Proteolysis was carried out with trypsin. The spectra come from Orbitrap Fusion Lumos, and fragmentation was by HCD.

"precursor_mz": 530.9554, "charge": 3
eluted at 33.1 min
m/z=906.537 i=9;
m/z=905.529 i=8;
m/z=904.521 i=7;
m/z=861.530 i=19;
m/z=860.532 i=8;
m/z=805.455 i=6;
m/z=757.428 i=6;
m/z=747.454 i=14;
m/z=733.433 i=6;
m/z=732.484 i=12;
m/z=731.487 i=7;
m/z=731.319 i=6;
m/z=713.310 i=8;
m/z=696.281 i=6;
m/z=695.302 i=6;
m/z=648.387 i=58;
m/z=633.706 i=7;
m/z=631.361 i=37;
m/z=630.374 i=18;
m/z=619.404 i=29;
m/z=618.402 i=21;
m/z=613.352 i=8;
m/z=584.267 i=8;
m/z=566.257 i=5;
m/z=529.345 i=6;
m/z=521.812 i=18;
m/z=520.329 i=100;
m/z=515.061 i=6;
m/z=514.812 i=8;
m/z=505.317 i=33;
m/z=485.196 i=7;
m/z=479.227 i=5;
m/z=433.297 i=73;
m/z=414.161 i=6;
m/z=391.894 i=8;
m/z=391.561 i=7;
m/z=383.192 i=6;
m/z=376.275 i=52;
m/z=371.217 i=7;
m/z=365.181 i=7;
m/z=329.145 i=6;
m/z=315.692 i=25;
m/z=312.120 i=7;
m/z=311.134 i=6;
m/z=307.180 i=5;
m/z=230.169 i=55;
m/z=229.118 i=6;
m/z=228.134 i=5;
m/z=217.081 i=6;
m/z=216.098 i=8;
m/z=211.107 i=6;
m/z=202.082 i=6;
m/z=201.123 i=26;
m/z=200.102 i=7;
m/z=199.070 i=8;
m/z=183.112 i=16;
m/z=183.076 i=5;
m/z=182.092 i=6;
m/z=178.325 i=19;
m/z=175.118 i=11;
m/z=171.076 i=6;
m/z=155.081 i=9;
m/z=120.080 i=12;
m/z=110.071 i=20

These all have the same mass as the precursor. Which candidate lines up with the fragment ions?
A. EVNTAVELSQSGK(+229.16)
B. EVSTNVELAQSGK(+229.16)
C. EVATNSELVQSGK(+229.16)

C fits best.

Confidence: 0.99
Fragment ions: 199.070 int SE-18; 201.123 a2; 202.082 int NS; 211.107 b2-18; 216.098 int TN; 217.081 int SE; 228.134 int VQ; 229.118 b2; 230.169 whole tag; 315.692 y4-18^2+; 376.275 y1; 383.192 b4-18; 433.297 y2; 520.329 y3; 584.267 b6-18; 630.374 y4-18; 631.361 y4-17; 648.387 y4; 713.310 b7-18; 731.319 b7; 747.454 y5; 860.532 y6